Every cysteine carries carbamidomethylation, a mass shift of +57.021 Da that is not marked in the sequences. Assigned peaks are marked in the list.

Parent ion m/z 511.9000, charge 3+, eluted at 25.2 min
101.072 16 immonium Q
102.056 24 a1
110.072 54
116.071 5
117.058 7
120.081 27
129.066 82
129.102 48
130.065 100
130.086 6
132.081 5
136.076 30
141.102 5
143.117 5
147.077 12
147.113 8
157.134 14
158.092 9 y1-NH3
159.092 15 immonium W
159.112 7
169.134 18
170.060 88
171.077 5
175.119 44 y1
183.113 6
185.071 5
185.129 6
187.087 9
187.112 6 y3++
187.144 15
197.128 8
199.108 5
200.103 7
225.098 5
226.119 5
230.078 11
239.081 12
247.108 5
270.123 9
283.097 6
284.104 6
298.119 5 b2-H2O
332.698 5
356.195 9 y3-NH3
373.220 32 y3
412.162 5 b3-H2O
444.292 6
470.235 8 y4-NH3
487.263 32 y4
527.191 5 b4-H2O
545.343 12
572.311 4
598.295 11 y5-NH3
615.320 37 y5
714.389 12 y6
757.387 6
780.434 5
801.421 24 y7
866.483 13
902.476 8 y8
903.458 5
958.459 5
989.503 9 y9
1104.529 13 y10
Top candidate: EWNDSTSVQNPTR (90%)
PTMs: none | Mass error: -4.8 ppm | Intensity explained: 32% | Bond coverage: 9 of 12 | Source protein: Deoxynucleoside triphosphate triphosphohydrolase SAMHD1 (SAMHD1, Q9Y3Z3) | Protein positions: 597-609 | Protein's organism: Homo sapiens | Measured neutral mass: 1532.678 Da | Order taken from the database: E1-N3, P11-T12

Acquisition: The sample is from Homo sapiens. Sample details: material: peripheral blood mononuclear cells; treatment: inflammatory stimulation; extract: cytoplasmic protein fraction; method: Q Exactive, shotgun LC-MS/MS. Protease: trypsin. The peptide ions were fragmented by HCD.